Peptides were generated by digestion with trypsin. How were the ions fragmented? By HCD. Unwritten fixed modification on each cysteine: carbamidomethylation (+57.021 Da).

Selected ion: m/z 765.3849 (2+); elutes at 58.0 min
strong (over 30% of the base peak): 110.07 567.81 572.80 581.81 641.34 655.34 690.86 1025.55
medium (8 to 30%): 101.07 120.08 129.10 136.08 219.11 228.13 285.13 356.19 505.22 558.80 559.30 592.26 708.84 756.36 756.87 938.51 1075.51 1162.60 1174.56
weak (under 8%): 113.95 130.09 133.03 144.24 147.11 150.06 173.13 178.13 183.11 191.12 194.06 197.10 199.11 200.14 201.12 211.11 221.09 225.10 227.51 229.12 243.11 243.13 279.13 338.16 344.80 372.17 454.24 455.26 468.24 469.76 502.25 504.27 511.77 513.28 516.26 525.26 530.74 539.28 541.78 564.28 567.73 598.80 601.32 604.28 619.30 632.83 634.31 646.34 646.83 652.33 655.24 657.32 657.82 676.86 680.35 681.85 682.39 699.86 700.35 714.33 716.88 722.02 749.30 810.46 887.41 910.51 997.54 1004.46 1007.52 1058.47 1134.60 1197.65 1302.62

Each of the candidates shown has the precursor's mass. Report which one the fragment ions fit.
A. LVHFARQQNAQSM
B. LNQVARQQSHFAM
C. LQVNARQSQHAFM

B fits best.

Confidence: 99%
Annotation: Q immonium = 101.07, H immonium = 110.07, F immonium = 120.08, y1+ = 150.06, internal-FA-CO = 191.12, internal-SH-CO = 197.10, a2+ = 200.14, b2-NH3+ = 211.11, internal-FA = 219.11, y2+ = 221.09, internal-SH = 225.10, b2+ = 228.13, internal-NQ = 243.11, internal-HF = 285.13, b3+ = 356.19, internal-SHF = 372.17, b4+ = 455.26, b8++ = 469.76, b9-H2O++ = 504.27, y4+ = 505.22, b9++ = 513.28, b10-H2O++ = 572.80, b10++ = 581.81, y5+ = 592.26, b11-H2O++ = 646.34, b11-NH3++ = 646.83, b11++ = 655.34, b12-H2O++ = 681.85, b6+ = 682.39, b12++ = 690.86, y12++ = 708.84, p-NH3++ = 756.87, b7+ = 810.46, a8+ = 910.51, b8+ = 938.51, a9+ = 997.54, y8+ = 1004.46, b9-H2O+ = 1007.52, b9+ = 1025.55, y9-NH3+ = 1058.47, y9+ = 1075.51, b10+ = 1162.60, y10+ = 1174.56, y11+ = 1302.62